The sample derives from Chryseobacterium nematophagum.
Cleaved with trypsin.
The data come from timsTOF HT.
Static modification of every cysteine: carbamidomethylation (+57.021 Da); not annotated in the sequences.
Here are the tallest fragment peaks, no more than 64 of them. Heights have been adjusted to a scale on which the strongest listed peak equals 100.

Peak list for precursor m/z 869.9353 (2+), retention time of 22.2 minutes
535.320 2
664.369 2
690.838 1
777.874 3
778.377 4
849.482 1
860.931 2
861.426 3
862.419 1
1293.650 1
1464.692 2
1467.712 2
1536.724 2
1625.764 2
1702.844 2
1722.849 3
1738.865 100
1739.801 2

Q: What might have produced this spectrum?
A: LASSSENSNGKQ(deam)FIQK
Conf.: 95%

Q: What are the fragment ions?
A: y4 = 535.32; y5 = 664.37; y12^2+ = 690.84; y14^2+ = 777.87; y14^2+ 13C = 778.38; y7 = 849.48; parent-H2O^2+ = 860.93; parent-NH3^2+ = 861.43; y11 = 1293.65; b14 = 1464.69; y13 = 1467.71; y14-H2O = 1536.72; y15 = 1625.76; parent = 1738.87